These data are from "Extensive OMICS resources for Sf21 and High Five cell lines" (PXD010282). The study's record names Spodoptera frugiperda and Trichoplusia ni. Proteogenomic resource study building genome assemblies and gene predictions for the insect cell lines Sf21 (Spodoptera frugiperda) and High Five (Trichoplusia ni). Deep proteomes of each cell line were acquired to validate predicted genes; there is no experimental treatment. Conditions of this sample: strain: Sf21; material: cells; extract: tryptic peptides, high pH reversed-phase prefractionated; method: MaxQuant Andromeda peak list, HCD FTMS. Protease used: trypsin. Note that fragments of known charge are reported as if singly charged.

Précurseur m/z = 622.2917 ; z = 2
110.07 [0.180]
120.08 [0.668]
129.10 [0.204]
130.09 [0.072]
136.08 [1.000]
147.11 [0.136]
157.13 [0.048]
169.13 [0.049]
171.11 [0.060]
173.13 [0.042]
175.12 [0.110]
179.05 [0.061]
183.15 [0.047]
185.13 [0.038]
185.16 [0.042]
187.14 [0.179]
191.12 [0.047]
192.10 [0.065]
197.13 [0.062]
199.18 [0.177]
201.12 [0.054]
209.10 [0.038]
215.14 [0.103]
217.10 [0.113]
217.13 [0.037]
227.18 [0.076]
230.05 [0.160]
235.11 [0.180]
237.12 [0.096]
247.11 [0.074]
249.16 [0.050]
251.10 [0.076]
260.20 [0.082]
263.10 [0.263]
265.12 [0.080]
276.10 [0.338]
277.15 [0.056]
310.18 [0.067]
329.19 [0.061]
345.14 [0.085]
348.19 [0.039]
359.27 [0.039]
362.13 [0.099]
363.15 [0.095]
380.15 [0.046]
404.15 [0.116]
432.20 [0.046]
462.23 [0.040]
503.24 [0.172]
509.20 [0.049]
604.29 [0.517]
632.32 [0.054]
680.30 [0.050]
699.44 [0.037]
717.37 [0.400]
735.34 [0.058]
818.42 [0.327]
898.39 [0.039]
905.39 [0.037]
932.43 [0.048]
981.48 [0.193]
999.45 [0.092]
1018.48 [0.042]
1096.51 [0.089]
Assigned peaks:
mz,ion
136.08,imm. Y
120.08,imm. F
604.29,y5
717.37,y6
276.10,y2
818.42,y7
263.10,b2
981.48,y8
235.11,a2
187.14,TL-CO internal
503.24,y4
215.14,TL internal
237.12,YT-CO internal
1096.51,y9
265.12,YT internal
247.11,YT-H2O internal
197.13,TL-H2O internal
179.05,y1
329.19,TAR internal
509.20,b4-H2O
380.15,DYT internal
432.20,y3
Proposed peptide: FDYTLTARPC[Carbamidomethyl] (confident)
Formula: C55H82N14O17S
Theoretical neutral mass: 1242.5703 Da
Share of listed intensity explained: 62%
Cleavages seen: 9 of 9
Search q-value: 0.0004
Precursor neutral mass: 1242.569 Da